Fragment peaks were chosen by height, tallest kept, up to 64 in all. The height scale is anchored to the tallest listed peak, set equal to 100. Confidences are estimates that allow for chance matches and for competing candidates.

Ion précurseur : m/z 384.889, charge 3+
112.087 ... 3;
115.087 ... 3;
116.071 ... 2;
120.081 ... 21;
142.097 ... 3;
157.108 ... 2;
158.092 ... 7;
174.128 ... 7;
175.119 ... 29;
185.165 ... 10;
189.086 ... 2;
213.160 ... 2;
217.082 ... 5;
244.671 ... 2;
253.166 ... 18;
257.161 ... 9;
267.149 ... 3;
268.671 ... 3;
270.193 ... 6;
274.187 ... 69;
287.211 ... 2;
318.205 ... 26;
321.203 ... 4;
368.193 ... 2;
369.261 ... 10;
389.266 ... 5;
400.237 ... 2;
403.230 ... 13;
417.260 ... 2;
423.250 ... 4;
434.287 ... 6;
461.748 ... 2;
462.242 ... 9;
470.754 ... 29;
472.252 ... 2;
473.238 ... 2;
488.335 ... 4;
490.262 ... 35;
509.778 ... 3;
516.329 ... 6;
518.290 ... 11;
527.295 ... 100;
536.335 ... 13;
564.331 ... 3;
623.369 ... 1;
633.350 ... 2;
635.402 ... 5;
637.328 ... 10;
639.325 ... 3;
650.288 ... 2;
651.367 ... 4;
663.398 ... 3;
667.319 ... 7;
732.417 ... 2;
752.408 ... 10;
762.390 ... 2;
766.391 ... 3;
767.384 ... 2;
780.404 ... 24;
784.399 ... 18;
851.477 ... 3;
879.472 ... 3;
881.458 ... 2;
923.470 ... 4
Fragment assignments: 527.295 [y8^2], 274.187 [y2], 490.262 [y4], 175.119 [y1], 470.754 [y7^2], 120.081 [Imm-F], 784.399 [y6], 403.230 [y3], 518.290 [y8-H2O^2], 369.261 [b3], 185.165 [a2], 637.328 [y5], 257.161 [y2-NH3], 462.242 [y7-NH3^2], 158.092 [y1-NH3], 270.193 [LR internal], 516.329 [b4], 217.082 [SE internal], 635.402 [a5], 488.335 [a4], 923.470 [y7-NH3], 879.472 [b7], 112.087 [Imm-R-NH3], 564.331 [LRFF internal], 851.477 [a7], 663.398 [b5], 766.391 [y6-H2O], 189.086 [SE-CO internal], 461.748 [y7-H2O^2], 157.108 [y1-H2O], 472.252 [y4-H2O], 473.238 [y4-NH3], 732.417 [b6-H2O], 213.160 [b2], 417.260 [LRF internal]
Putative peptide: VLRFFSEVR (very high, 99%)
Mods: none
Matched intensity: 72%
Measured neutral mass: 1151.645 Da

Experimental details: Tandem mass spectra were obtained by HCD. Origin: chemical peptide synthesis.